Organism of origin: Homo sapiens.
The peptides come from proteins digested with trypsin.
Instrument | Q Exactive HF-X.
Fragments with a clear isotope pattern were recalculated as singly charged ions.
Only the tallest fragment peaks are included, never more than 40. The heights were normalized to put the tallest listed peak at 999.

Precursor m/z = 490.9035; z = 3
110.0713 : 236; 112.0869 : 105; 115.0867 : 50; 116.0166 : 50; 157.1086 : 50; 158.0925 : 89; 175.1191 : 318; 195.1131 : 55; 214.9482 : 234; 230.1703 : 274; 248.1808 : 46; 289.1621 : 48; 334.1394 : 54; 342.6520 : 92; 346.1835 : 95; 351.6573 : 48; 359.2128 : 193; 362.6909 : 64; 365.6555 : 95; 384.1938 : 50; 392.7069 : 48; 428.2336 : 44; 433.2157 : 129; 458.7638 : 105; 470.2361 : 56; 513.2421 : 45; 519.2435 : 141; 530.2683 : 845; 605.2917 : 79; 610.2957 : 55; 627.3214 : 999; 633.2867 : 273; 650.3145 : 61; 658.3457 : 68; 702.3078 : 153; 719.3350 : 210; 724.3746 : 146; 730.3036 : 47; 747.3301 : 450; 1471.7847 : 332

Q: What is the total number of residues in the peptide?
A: Its length is 12 residues.

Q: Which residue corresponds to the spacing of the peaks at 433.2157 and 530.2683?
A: The observed gap, 97.0526, agrees with the residue mass of proline (P), 97.0528.

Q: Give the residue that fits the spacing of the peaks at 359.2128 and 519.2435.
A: Gap 160.0307: cysteine (C) with carbamidomethylation, residue mass 160.0306.

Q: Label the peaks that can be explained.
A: 627.32 y7+, 530.27 y6+, 747.33 b4+, 175.12 y1+, 230.17 whole tag, 633.29 b3+, 719.34 a4+, 359.21 b1+, 724.37 y8+, 519.24 b2+, 433.22 y5+, 112.09 imm R-NH3, 346.18 y4+, 158.09 y1-NH3+, 605.29 a3+, 362.69 y8++, 195.11 int(PP), 610.30 y7-NH3+, 157.11 y1-H2O+, 289.16 y3+, 730.30 b4-NH3+, 513.24 y6-NH3+

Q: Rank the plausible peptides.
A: (tmt)-EC(cam)NNPPPSGGGR [confident, 99%]

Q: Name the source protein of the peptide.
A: Complement component C7 (C7, P10643), residues 522 to 533.